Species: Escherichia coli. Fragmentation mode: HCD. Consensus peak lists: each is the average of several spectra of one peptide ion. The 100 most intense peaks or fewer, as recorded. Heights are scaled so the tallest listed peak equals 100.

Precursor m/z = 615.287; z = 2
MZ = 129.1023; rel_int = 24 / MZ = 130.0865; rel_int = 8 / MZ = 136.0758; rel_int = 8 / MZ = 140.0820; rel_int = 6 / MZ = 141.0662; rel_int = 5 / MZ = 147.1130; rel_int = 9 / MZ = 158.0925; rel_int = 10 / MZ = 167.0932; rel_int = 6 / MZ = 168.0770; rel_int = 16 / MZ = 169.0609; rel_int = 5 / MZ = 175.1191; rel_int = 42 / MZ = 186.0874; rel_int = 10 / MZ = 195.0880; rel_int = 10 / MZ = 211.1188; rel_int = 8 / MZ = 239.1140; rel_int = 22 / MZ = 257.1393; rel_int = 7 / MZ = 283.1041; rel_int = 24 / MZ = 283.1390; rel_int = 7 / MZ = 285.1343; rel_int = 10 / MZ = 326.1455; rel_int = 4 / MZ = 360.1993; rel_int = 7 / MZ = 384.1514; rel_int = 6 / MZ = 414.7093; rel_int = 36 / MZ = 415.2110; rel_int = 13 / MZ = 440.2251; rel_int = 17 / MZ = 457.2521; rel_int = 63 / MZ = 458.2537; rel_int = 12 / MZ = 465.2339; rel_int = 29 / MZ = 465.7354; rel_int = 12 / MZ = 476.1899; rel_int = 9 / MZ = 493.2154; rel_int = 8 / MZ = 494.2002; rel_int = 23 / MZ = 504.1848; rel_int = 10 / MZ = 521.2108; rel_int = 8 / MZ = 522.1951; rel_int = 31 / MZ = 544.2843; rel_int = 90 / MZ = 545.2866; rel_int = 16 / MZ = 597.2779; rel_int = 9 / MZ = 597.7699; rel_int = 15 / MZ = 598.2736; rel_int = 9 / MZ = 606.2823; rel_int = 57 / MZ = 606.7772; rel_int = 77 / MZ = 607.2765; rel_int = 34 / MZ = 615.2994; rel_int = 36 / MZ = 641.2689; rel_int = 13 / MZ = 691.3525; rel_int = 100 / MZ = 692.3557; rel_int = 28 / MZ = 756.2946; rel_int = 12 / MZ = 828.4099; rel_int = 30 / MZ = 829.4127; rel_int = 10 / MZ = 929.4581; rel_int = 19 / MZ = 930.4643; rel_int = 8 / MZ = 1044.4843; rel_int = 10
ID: QGN[Deamidated]THFSPGQR (99%)
Intensity explained: 81%; Residues whose order the peaks leave open: Q1-G2, G9-Q10
Peaks accounted for: 158.0925 a2; 168.0770 b2-H2O; 169.0609 b2-NH3; 175.1191 y1; 186.0874 b2; 211.1188 internal TH-CO; 239.1140 internal TH; 257.1393 internal HF-CO; 283.1041 b3-H2O; 283.1390 internal PGQ; 285.1343 internal HF; 360.1993 y3; 384.1514 b4-H2O; 414.7093 y7(2+); 415.2110 y7(2+) iso1; 440.2251 y4-NH3; 457.2521 y4; 458.2537 y4 iso1; 465.2339 y8(2+); 465.7354 y8(2+) iso1; 521.2108 b5-H2O; 522.1951 b5-NH3; 544.2843 y5; 545.2866 y5 iso1; 606.2823 precursor-H2O(2+); 606.7772 precursor-NH3(2+); 607.2765 precursor-NH3(2+) iso1; 691.3525 y6; 692.3557 y6 iso1; 756.2946 b7-NH3; 828.4099 y7; 829.4127 y7 iso1; 929.4581 y8; 930.4643 y8 iso1; 1044.4843 y9